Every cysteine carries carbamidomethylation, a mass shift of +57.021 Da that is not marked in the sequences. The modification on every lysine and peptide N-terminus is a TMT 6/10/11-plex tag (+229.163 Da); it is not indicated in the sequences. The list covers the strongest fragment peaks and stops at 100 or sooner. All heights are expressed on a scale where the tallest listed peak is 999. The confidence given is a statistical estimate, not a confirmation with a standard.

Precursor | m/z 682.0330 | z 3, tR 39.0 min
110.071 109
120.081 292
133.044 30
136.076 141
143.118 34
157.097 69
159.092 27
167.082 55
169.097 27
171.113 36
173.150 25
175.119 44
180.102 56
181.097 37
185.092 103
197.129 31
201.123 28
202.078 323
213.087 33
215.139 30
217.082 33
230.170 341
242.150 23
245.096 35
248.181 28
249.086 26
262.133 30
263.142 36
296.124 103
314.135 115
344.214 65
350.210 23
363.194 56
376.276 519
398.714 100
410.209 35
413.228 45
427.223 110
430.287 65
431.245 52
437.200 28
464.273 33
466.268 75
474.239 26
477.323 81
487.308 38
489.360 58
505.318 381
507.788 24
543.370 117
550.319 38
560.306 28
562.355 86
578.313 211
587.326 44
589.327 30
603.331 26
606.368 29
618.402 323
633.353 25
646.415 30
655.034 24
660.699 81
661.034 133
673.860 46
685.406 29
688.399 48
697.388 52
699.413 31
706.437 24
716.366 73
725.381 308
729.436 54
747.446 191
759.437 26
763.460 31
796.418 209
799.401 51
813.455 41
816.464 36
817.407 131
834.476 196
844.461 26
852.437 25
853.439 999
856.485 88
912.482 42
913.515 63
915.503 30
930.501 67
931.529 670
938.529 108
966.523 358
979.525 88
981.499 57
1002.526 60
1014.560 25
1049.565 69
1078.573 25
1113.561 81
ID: NSFFAGLM[+15.9949]PSEIEK
How sure: firm, 99%
Competing matches: n/a
Mods: oxidation on M8
Molecular formula: C87[13C]8H148N18[15N]2O27S
Calculated mass: 2043.0753 Da
Bonds covered: 13 of 13
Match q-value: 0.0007
Observed mass: 2043.077 Da
Residues whose order the peaks leave open: none
Ion assignments: 120.08 -> immonium F, 143.12 -> int(GL-CO), 157.10 -> int(PS-CO), 167.08 -> int(PS-H2O), 171.11 -> int(GL), 185.09 -> int(PS), 217.08 -> int(SE), 230.17 -> intact tag, 242.15 -> int(AGL), 245.10 -> int(M[+15.9949]P), 296.12 -> int(PSE-H2O), 314.14 -> int(PSE), 344.21 -> b1, 376.28 -> y1, 431.25 -> b2, 466.27 -> y6²⁺, 487.31 -> y2-H2O, 505.32 -> y2, 550.32 -> a3, 560.31 -> b3-H2O, 578.31 -> b3, 587.33 -> y8-H2O²⁺, 618.40 -> y3, 660.70 -> precursor-CH4SO³⁺, 661.03 -> precursor-CH4SO³⁺+i, 697.39 -> a4, 725.38 -> b4, 729.44 -> y4-H2O, 747.45 -> y4, 796.42 -> b5, 816.46 -> y5-H2O, 834.48 -> y5, 853.44 -> b6, 913.52 -> y6-H2O, 931.53 -> y6, 938.53 -> a7, 966.52 -> b7, 1014.56 -> y7-CH4SO, 1049.57 -> b8-CH4SO, 1078.57 -> y7, 1113.56 -> b8

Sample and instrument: The sample material stems from Chryseobacterium sp. P567. Conditions of this sample: strain: WX1; material: cells; time: 24 h; medium: doxycycline degradation medium. Digestion enzyme: trypsin. Instrument: Orbitrap Exploris 480, HCD.